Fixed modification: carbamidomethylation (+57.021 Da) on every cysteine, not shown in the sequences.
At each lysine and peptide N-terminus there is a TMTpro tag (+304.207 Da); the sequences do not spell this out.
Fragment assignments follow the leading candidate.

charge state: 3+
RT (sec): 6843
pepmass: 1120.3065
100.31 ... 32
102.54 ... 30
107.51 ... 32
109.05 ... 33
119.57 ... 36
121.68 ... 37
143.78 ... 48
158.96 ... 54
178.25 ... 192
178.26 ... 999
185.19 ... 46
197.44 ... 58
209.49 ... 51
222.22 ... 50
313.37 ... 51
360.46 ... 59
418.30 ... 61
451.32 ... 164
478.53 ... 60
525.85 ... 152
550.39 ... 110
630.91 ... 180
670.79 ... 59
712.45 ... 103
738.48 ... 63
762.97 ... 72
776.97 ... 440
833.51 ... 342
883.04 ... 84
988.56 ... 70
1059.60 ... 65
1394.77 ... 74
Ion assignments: 451.32 -> y1 +K, 550.39 -> y2 +V, 988.56 -> y6, 1059.60 -> y7 +A, 418.30 -> b1 +I, 525.85 -> b4^2 +KAE, 630.91 -> b6^2 +PL, 712.45 -> b7^2 +Y, 776.97 -> b8^2 +E, 833.51 -> b9^2 +L, 883.04 -> b10^2 +V
Best match: IKAEPLYELVTATDFAYSSTVK
Confidence: 0.99
Chemical formula: C137[13C]21H251N27[15N]6O45; Theoretical neutral mass: 3357.8893 Da; Mass error: +2.5 ppm; Bond coverage: 11 of 21; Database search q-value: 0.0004; Taxon: Mus musculus; Observed mass: 3357.898 Da

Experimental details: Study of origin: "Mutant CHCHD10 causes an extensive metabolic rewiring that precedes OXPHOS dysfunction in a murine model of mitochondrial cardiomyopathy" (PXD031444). Organism: Mus musculus. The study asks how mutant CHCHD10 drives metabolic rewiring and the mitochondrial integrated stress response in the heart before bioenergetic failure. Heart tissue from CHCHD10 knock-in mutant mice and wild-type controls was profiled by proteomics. The sample: material: heart. Protease for the digest: trypsin. Precursors were fragmented using HCD; instrument: Orbitrap Fusion Lumos.